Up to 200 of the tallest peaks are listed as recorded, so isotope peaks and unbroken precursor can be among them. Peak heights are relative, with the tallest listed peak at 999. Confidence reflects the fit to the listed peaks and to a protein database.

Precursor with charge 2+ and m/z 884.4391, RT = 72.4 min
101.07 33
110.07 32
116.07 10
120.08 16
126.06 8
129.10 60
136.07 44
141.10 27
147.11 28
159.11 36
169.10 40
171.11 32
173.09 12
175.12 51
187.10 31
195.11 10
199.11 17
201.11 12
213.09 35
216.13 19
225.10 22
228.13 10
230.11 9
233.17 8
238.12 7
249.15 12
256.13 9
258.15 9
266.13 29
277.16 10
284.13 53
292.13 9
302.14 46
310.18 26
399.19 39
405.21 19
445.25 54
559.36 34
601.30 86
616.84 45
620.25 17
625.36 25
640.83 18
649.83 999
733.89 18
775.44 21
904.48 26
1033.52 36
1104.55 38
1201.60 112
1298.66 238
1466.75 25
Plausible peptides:
1. SVDPAPPAEETDVATLR (prob. 0.99)
PTMs: none
Elemental formula: C75H122N20O29
Theoretical neutral mass: 1766.8687 Da
Precursor error: -2.8 ppm
Intensity explained: 73%
From protein: Deoxyhypusine hydroxylase (DOHH, Q5ZIP3)
Residues: 146-162
Taxon: Gallus gallus
Order not shown by the fragments: S1-D3, T11-D12, V13-L16
Peaks accounted for:
y1 175.12
y5 559.36
y7 775.44
y8 904.48
y9 1033.52
y10 1104.55
y11 1201.60
y11^2 601.30
y12 1298.66
y12^2 649.83
y14 1466.75
y14^2 733.89
b3 302.14
b4 399.19
y12-18^2 640.83
b2-18 169.10
b3-18 284.13
VA internal 171.11
AT internal 173.09
PP internal 195.11

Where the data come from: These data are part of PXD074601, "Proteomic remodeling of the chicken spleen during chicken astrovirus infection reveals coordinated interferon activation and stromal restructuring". The biological material was derived from Gallus gallus. The sample: strain: specific-pathogen-free White Leghorn; material: spleen; time: 4 days post-infection. Peptides were produced with trypsin as the protease. Spectra from Q Exactive.